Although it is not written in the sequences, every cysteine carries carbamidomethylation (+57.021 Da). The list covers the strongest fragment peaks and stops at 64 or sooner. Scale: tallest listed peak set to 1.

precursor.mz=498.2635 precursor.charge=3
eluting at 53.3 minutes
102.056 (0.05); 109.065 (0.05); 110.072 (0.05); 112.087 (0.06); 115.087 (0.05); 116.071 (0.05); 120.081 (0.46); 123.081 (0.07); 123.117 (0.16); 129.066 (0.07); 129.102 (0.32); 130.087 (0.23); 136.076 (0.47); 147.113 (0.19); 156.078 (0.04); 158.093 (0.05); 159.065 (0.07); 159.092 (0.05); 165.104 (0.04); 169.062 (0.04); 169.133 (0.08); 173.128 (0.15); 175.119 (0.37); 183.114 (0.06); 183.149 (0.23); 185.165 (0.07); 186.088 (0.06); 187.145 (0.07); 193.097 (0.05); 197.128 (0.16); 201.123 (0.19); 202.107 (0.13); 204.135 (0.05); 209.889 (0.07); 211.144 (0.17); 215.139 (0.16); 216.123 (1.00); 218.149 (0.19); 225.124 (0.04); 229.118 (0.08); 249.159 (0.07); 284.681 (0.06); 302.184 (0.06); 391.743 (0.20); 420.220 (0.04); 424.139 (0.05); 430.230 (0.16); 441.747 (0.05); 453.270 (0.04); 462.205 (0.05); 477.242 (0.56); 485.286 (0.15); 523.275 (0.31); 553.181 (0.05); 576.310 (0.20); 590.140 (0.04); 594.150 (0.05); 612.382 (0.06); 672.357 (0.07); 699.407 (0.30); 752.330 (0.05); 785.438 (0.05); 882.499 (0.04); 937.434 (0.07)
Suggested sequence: LTVELDDALPHNR, probability 0.90
PTMs: none; Chemical formula: C64H105N19O22; Precursor mass error: +0.3 ppm; Bonds covered: 4 of 12; Species: Phaeodactylum tricornutum
Peak identities: {"102.056": "immonium E", "110.072": "immonium H", "112.087": "immonium R-NH3", "158.093": "y1-NH3", "175.119": "y1", "187.145": "a2", "197.128": "b2-H2O", "215.139": "b2", "523.275": "y4", "937.434": "y8"}

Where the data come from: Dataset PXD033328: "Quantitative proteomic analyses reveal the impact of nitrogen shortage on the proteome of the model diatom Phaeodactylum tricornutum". Sample from Phaeodactylum tricornutum. Recorded for this sample: strain: Pt1 CCMP2561; material: cells; time: 7 days. enzyme=trypsin. The instrument in this experiment was Q Exactive HF; ions were fragmented by HCD.